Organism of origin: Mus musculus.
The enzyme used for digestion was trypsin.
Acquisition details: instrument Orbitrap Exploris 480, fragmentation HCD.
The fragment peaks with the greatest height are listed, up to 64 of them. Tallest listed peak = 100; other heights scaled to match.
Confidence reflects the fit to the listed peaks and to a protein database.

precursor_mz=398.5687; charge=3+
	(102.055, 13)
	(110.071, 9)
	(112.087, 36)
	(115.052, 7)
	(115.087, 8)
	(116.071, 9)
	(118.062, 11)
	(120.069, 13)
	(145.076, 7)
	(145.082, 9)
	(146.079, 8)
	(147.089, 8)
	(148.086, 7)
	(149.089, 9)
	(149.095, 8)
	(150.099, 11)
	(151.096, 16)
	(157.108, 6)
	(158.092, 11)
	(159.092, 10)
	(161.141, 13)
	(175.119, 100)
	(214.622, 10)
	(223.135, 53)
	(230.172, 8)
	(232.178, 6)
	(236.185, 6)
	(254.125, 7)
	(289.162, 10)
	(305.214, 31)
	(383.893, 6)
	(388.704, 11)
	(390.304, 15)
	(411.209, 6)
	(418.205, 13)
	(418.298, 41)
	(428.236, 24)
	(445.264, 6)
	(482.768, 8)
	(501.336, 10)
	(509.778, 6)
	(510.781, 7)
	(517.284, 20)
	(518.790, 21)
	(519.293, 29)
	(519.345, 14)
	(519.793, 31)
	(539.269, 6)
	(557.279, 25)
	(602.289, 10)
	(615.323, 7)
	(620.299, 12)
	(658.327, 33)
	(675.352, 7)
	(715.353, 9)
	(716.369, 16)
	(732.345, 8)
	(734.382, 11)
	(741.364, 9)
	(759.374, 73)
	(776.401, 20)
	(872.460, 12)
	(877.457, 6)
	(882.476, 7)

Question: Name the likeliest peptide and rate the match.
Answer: [+304.2071]-LTTENRR (confidence 85%)

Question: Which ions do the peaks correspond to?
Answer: 175.119 y1, 445.264 y3, 223.135 y3 2+, 675.352 y5, 776.401 y6, 388.704 y6 2+, 418.298 b1, 519.345 b2, 157.108 y1-H2O, 158.092 y1-NH3, 428.236 y3-NH3, 214.622 y3-NH3 2+, 557.279 y4-NH3, 658.327 y5-NH3, 759.374 y6-NH3, 501.336 b2-H2O, 390.304 a1, 102.055 immonium E, 112.087 immonium R-NH3, 305.214 tag ion

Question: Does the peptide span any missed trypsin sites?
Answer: 1 (after R6).

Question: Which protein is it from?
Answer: Serine/threonine-protein kinase 10 (Stk10, O55098), residues 712 to 718.

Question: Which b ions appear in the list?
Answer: b1 and b2.

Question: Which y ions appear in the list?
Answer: y1, y3, y5 and y6.